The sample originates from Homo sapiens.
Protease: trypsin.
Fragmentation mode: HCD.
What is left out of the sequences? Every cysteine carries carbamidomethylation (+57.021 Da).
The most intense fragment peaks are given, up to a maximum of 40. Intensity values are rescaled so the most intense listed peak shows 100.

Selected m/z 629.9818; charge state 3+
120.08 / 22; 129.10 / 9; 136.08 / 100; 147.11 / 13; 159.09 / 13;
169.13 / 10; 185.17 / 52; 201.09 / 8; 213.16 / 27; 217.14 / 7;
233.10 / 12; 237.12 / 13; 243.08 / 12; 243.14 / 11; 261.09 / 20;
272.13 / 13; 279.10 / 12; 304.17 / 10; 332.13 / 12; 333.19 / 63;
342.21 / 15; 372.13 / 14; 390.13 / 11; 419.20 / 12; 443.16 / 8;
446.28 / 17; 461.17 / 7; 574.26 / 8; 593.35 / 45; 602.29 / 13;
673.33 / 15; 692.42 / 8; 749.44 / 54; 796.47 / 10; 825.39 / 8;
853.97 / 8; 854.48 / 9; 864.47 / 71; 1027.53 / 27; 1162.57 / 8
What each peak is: 147.11 (y1), 333.19 (y2), 446.28 (y3), 593.35 (y4), 692.42 (y5), 749.44 (y6), 864.47 (y7), 1027.53 (y8), 213.16 (b2), 342.21 (b3), 602.29 (b5), 673.33 (b6), 129.10 (y1-H2O), 185.17 (a2), 201.09 (internal-EA), 233.10 (internal-EM-CO), 243.08 (internal-EM-H2O), 243.14 (internal-LE), 261.09 (internal-EM), 272.13 (internal-DGV), 279.10 (internal-YD), 304.17 (internal-GVF), 332.13 (internal-MEA), 372.13 (internal-EME-H2O), 390.13 (internal-EME), 419.20 (internal-DGVF), 461.17 (internal-EMEA), 120.08 (F immonium), 136.08 (Y immonium), 159.09 (W immonium)
Interpretation: VLEMEASTYDGVFIWK, probability 99%
Modifications: none
Elemental formula: C88H130N18O26S
Monoisotopic mass: 1886.9124 Da
Error: +5.9 ppm
Share of listed intensity explained: 89%
From protein: TNF receptor-associated factor 2 (TRAF2, Q12933)
Organism: Homo sapiens
Precursor neutral mass: 1886.924 Da
Stretches of unproven order: V1-L2, M4-E5, S7-T8